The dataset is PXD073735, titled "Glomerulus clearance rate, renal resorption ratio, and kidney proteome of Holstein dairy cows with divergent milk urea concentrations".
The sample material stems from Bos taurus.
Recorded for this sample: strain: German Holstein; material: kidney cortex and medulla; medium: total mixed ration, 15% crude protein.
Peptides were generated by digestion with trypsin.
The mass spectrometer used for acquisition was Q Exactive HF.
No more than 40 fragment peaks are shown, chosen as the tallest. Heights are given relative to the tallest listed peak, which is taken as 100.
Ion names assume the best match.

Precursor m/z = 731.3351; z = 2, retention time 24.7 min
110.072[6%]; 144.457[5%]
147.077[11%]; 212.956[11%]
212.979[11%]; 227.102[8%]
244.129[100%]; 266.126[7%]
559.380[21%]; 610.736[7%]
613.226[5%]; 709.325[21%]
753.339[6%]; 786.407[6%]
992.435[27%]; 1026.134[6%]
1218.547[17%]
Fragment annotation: y1 = 147.08, y2 = 244.13, y7 = 753.34, b2 = 266.13, b6 = 709.33, b9 = 992.44, b11 = 1218.55, y2-NH3 = 227.10, imm H = 110.07
First choice: HQSEINPGEPEPQ
Confidence: probable, 90%
Other possibilities: none found
Modifications: none
Theoretical neutral mass: 1460.6532 Da
Precursor error: +1.7 ppm
Explained intensity: 74%
Cleavages seen: 5 of 12
Protein: Peroxisomal acyl-coenzyme A oxidase 1 (ACOX1, Q3SZP5)
Location: 308-320
Organism: Bos taurus
Precursor neutral mass: 1460.656 Da
Peptide ends: one end was not made by the enzyme
Residues the ladder does not order: H1-Q2, S3-N6, P7-E9, P10-E11